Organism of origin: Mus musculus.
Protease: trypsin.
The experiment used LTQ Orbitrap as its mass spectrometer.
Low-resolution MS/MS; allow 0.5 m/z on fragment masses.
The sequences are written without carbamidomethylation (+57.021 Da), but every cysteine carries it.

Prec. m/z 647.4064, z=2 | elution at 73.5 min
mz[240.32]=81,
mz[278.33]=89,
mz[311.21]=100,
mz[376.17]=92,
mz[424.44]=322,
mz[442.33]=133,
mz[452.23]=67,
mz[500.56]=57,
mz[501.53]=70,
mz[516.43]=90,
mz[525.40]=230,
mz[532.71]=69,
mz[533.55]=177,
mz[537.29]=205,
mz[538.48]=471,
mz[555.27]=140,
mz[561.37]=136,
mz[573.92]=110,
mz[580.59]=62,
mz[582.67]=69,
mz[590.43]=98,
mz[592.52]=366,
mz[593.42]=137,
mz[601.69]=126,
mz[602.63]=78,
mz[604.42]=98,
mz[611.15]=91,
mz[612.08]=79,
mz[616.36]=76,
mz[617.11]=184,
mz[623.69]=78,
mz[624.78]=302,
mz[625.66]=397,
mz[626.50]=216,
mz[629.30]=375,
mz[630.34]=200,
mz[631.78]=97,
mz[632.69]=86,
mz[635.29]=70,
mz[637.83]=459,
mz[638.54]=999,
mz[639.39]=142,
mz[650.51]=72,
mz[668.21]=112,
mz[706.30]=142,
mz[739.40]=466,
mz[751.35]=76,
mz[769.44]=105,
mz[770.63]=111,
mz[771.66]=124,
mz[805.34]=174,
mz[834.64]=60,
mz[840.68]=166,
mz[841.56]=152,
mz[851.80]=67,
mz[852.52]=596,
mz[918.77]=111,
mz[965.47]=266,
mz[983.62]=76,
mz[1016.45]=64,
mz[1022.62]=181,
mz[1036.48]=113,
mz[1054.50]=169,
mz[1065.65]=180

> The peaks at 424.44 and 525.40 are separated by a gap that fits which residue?
Observed difference: 100.96. Matching residue: threonine (T). Residue mass: 101.05.

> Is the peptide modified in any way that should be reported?
Yes. Present: a heavy SILAC label on K13.

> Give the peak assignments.
240.32 y2, 311.21 y3, 424.44 y4, 525.40 y5, 739.40 y7, 852.52 y8, 1022.62 y10, 561.37 y11++, 442.33 b5, 555.27 b6, 668.21 b7, 769.44 b8, 983.62 b10, 1054.50 b11, 834.64 y8-H2O, 537.29 b6-H2O, 650.51 b7-H2O, 751.35 b8-H2O, 1036.48 b11-H2O, 965.47 y9 or b10-H2O, 638.54 parent-H2O++

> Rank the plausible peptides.
* ATVGILITTIASK[Label:13C(6)]	99%